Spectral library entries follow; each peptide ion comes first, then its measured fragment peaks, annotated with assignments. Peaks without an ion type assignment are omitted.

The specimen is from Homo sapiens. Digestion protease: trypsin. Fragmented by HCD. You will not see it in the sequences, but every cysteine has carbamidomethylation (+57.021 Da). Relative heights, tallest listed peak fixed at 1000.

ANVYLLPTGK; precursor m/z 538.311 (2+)
84.081 → 102 imm. K-NH3
86.097 → 572 imm. L/I
129.102 → 133 y1-H2O
130.087 → 45 y1-NH3
136.076 → 168 imm. Y
147.113 → 88 y1
158.093 → 75 a2
169.061 → 191 b2-NH3
171.113 → 48 internal PT-CO
186.088 → 1000 b2
186.123 → 97 y2-H2O
199.108 → 41 internal PT
204.135 → 119 y2
235.145 → 63 internal VY-CO
249.161 → 38 y5-H2O²⁺
257.161 → 63 a3
263.139 → 49 internal VY
277.155 → 69 internal YL
285.156 → 209 b3
305.182 → 65 y3
376.224 → 57 internal VYL
384.225 → 123 y4-H2O
402.235 → 978 y4
515.320 → 238 y5
628.403 → 278 y6
791.467 → 300 y7
890.532 → 88 y8
Match probability: 0.99

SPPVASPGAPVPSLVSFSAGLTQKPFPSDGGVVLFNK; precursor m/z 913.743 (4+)
261.157 → 177 y2
280.166 → 219 internal PSL-H2O
298.176 → 161 internal PSL
358.212 → 90 internal TQK
381.213 → 120 b4
397.247 → 107 internal VPSL
408.225 → 220 y3
422.243 → 144 internal PGAPV
452.252 → 234 b5
484.277 → 91 internal PSLVS
521.315 → 178 y4
539.284 → 368 b6
566.802 → 131 y11²⁺
746.386 → 112 b9-H2O
752.913 → 94 y14²⁺
764.395 → 587 b9
833.490 → 207 y8
867.467 → 123 y16²⁺
942.507 → 120 b11-H2O
952.520 → 218 y18²⁺
960.520 → 1000 b11
988.038 → 146 y19²⁺
1031.552 → 226 y20²⁺
1105.101 → 142 y21²⁺
1126.588 → 179 b13-H2O
1132.601 → 370 y11
1144.600 → 177 b13
1148.618 → 213 y22²⁺
1257.697 → 139 b14
1346.730 → 131 y26²⁺
1376.726 → 779 y13
Match probability: 0.99

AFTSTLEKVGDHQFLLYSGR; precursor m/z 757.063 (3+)
110.072 → 133 imm. H
120.082 → 1000 imm. F
175.120 → 134 y1
191.119 → 897 a2
219.114 → 452 b2
249.125 → 99 internal FT
302.150 → 124 b3-H2O
319.175 → 189 y3
320.162 → 177 b3
482.238 → 462 y4
560.796 → 98 y9²⁺
595.323 → 576 y5
708.410 → 663 y6
760.409 → 204 y13²⁺
816.425 → 120 y14-NH3²⁺
824.929 → 138 y14²⁺
855.478 → 822 y7
881.465 → 130 y15²⁺
881.973 → 175 y15²⁺ M+1
931.998 → 115 y16²⁺
932.495 → 169 y16²⁺ M+1
975.517 → 106 y17²⁺
976.014 → 162 b17²⁺
983.537 → 334 y8
1026.028 → 152 y18²⁺
1026.537 → 224 y18²⁺ M+1
1120.597 → 434 y9
1292.649 → 408 y11
1391.712 → 161 y12
Match probability: 0.99

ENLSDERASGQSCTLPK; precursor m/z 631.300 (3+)
102.056 → 82 a1
129.102 → 177 y1-H2O
130.086 → 57 y1-NH3
147.113 → 157 y1
216.098 → 51 a2
226.082 → 291 b2-H2O
226.155 → 111 y2-H2O
244.093 → 275 b2
244.166 → 726 y2
339.167 → 100 b3-H2O
357.250 → 63 y3
426.199 → 53 b4-H2O
602.810 → 118 y11²⁺
658.326 → 54 y12-H2O²⁺
667.331 → 470 y12²⁺
705.362 → 145 y6
716.336 → 88 y13-NH3²⁺
724.844 → 450 y13²⁺
759.355 → 88 y14-H2O²⁺
759.851 → 104 y14-NH3²⁺
768.360 → 1000 y14²⁺
816.393 → 51 y7-NH3
824.902 → 377 y15²⁺
881.920 → 54 y16²⁺
977.479 → 51 y9
Match probability: 0.99

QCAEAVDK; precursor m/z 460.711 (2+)
72.081 → 387 imm. V
84.045 → 434 imm. E-H2O
84.081 → 642 imm. K-NH3
101.072 → 294 a1
102.055 → 196 imm. E
129.103 → 857 y1-H2O
130.087 → 465 y1-NH3
147.113 → 906 y1
173.092 → 311 internal AE-CO
201.088 → 510 internal AE
262.140 → 1000 y2
272.070 → 587 b2-NH3
272.122 → 303 internal AEA
343.107 → 308 b3-NH3
361.211 → 261 y3
432.246 → 566 y4
451.706 → 922 prec-H2O²⁺
471.165 → 183 b4-H2O
542.204 → 426 b5-H2O
561.288 → 252 y5
632.325 → 614 y6
641.272 → 207 b6-H2O
756.298 → 158 b7-H2O
Match probability: 0.99